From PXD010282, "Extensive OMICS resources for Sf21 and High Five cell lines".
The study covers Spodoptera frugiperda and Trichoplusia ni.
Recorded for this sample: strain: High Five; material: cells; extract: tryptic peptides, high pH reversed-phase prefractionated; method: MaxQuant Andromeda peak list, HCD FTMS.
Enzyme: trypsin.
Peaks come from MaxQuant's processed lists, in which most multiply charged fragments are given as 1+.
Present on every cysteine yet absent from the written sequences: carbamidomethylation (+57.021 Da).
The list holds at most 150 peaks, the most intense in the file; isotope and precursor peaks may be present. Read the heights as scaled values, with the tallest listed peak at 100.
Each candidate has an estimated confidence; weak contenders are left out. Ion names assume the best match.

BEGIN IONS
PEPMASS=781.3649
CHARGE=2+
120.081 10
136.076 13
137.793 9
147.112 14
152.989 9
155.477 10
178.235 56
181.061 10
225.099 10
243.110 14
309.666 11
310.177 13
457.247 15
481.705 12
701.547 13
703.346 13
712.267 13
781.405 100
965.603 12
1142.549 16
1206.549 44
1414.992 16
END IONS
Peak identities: 147.112 -> y1, 310.177 -> y2, 1206.549 -> y10, 243.110 -> b2, 457.247 -> b4, 1142.549 -> y10-CH4SO, 225.099 -> b2-H2O, 120.081 -> immonium F, 136.076 -> immonium Y
Putative peptide: QNLTADEM[Oxidation]SVFYK - 90%
Modifications: oxidation on M8
Formula: C68H104N16O24S
Calculated mass: 1560.7130 Da
Precursor mass error: +1.4 ppm
Intensity explained: 34%